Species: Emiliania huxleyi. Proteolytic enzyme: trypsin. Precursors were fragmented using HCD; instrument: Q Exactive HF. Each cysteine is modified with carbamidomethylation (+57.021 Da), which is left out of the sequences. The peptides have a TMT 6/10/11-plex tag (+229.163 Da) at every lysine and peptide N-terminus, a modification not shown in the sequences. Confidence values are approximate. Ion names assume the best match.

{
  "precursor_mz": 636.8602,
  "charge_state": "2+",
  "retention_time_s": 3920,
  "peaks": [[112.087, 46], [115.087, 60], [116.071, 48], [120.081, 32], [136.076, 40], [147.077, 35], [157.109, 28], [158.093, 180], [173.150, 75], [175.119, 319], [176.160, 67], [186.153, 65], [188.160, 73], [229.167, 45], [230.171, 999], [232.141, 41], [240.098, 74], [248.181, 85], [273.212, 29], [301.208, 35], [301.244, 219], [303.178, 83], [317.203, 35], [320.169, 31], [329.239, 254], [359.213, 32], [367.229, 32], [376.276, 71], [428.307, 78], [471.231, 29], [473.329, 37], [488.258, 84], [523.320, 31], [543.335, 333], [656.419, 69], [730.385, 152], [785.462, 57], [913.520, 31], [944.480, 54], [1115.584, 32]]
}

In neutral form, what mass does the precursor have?
1271.706 Da, which is the difference m/z − 1.00728 multiplied by 2.

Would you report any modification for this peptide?
None.

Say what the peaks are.
y1 at 175.119, y2 at 232.141, y4 at 488.258, y6 at 730.385, y8 at 944.480, b1 at 329.239, b2 at 428.307, b3 at 543.335, b4 at 656.419, b5 at 785.462, b6 at 913.520, y1-H2O at 157.109, y1-NH3 at 158.093, y4-NH3 at 471.231, a1 at 301.244, Imm-R-NH3 at 112.087, tag ion at 230.171

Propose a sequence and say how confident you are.
VVDLEQQGR - confident

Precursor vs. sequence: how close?
Error +1.7 ppm vs. calculated m/z 636.8591.

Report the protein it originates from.
Suppressor of forked domain-containing protein (EMIHUDRAFT_231147, R1DAL6), residues 10 to 18.

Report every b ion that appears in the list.
b1, b2, b3, b4, b5 and b6.

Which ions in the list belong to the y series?
y1, y2, y4, y6 and y8.